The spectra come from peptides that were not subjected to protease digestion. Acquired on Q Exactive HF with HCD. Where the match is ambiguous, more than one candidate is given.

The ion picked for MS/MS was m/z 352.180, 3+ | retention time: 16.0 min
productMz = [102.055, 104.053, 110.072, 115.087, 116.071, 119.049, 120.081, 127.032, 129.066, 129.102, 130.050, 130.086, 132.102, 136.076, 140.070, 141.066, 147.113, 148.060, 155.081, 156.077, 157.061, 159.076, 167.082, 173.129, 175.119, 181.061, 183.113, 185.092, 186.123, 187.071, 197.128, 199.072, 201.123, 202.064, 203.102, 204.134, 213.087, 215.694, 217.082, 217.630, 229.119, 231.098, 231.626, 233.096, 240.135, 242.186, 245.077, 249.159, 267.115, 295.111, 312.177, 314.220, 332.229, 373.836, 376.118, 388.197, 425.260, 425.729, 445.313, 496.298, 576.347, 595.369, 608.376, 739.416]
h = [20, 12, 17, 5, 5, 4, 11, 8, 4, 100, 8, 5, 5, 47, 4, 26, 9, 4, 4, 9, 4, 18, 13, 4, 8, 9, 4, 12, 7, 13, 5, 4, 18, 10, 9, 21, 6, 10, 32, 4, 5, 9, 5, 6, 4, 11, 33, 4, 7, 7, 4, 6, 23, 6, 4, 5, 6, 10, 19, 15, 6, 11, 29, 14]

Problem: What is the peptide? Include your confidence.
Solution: ADEMYLKGK 99%

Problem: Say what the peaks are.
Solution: {"imm E": 102.055, "imm M": 104.053, "y1-H2O": 129.102, "y1-NH3": 130.086, "imm Y": 136.076, "y1": 147.113, "a2": 159.076, "y2-H2O": 186.123, "b2": 187.071, "y2": 204.134, "y3-H2O": 314.220, "y3": 332.229, "internal DEM": 376.118, "y7-H2O++": 425.729, "y4": 445.313, "y5": 608.376, "y6": 739.416}

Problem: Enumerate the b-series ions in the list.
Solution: b2.

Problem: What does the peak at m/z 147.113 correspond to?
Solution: The peak at m/z 147.113 is assigned to y1, which represents the last residue (K), charge 1+.

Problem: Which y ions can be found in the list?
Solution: y1, y2, y3, y4, y5 and y6.

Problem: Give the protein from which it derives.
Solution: Fast skeletal muscle myosin heavy chain isoform 2 (G0YU49), residues 43 to 51; number of other genes with the same peptide: 4.